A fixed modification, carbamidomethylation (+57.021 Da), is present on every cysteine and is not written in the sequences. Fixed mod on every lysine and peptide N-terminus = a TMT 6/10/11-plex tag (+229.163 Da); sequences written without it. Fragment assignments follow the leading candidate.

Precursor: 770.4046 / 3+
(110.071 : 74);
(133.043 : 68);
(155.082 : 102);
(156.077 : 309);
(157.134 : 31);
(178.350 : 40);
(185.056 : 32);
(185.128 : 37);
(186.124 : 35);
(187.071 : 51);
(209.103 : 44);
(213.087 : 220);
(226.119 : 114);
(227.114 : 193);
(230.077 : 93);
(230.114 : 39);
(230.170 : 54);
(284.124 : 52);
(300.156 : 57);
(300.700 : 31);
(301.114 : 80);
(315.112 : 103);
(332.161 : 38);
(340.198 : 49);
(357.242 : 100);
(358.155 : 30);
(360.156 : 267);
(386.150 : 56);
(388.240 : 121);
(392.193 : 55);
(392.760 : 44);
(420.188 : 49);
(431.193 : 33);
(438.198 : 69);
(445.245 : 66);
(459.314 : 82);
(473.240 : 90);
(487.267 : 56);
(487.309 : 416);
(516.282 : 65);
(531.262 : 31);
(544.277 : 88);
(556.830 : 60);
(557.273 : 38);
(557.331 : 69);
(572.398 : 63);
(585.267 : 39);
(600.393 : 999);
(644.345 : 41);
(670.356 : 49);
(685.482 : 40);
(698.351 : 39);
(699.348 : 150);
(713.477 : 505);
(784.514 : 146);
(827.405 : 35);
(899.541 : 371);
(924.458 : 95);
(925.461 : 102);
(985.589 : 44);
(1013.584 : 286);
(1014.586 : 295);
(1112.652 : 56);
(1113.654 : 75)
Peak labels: Imm-H = 110.071, Imm-C(cam) = 133.043, int PG = 155.082, y1 = 156.077, int LA-CO = 157.134, int LA = 185.128, int AD = 187.071, y2-H2O = 209.103, int PD = 213.087, int PGA = 226.119, y2 = 227.114, int DN = 230.077, cleaved tag = 230.170, int APD = 284.124, int LAD = 300.156, int ADN = 301.114, int CPG = 315.112, y3 = 340.198, int PDF = 360.156, int CPGA = 386.150, b2 = 388.240, int APDF = 431.193, int PGAPD = 438.198, a3 = 459.314, int PDFL = 473.240, y4 = 487.267, b3 = 487.309, int PDFLA = 544.277, a4 = 572.398, int PGAPDF = 585.267, b4 = 600.393, a5 = 685.482, y6 = 699.348, b5 = 713.477, b6 = 784.514, y8 = 827.405, b7 = 899.541, y9 = 924.458, y9 iso1 = 925.461, a8 = 985.589, b8 = 1013.584, b8 iso1 = 1014.586, b9 = 1112.652, b9 iso1 = 1113.654
Proposed sequence: GTVLLADNVICPGAPDFLAH (secure, 99%)
Modified residues: only the fixed ones
Molecular formula: C101[13C]4H166N25[15N]O30S
Theoretical neutral mass: 2308.2088 Da
Mass error: -7.3 ppm
Cleavages seen: 15 of 19
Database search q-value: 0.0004
Protein match: Catechol O-methyltransferase (COMT, P21964)
Protein's organism: Homo sapiens
Observed mass: 2308.192 Da
Order taken from the database: G1-T2, I10-C11, G13-A14, P15-D16

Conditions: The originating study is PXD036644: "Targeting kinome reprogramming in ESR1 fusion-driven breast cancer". The study covers Homo sapiens and Mus musculus. The sample: material: patient-derived xenograft tumor; clinical group: ER-positive breast cancer; fraction: 04. The sample was digested using trypsin. Acquisition: HCD on LTQ Orbitrap.